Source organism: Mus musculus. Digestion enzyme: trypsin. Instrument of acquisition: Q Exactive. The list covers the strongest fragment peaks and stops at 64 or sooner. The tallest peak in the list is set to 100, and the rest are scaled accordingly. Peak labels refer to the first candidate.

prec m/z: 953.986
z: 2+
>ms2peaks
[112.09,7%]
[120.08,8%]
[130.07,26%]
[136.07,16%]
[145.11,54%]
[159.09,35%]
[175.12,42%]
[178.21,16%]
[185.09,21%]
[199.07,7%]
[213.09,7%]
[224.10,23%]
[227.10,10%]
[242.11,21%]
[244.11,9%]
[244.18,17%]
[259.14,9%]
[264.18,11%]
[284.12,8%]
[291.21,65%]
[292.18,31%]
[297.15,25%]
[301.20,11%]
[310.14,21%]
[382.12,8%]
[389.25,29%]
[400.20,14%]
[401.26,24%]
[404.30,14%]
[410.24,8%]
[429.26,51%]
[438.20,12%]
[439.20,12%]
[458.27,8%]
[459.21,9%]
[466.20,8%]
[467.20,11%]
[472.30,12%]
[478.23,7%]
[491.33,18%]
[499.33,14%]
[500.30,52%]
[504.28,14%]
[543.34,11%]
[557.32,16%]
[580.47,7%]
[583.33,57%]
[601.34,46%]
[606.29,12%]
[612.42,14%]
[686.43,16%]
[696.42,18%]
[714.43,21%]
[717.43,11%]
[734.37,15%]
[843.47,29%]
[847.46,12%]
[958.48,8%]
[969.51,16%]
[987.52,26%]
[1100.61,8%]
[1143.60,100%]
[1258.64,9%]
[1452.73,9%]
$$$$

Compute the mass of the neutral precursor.
1905.957 Da, the result of (m/z minus 1.00728) times 2.

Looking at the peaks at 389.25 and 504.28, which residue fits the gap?
The difference is 115.03, which corresponds to aspartate (D), residue mass 115.03.

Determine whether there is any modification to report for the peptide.
Yes, the peptide bears an iTRAQ 4-plex tag on the N-terminus.

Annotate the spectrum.
* 112.09 = imm R-NH3
* 120.08 = imm F
* 136.07 = imm Y
* 145.11 = cleaved tag
* 175.12 = y1
* 259.14 = y2-NH3
* 264.18 = a1
* 284.12 = int(DPA)
* 292.18 = b1
* 297.15 = int(PAQ)
* 310.14 = int(PPD)
* 389.25 = y3
* 410.24 = int(PAQL)
* 459.21 = int(LTED)
* 478.23 = int(PPDPA)
* 504.28 = y4
* 606.29 = int(PPDPAQ)
* 734.37 = y6
* 847.46 = y7
* 958.48 = y8-NH3
* 1143.60 = y10
* 1258.64 = y11
* 1452.73 = y13

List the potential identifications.
[+144.1021]-FYPPDPAQLTEDITR 0.99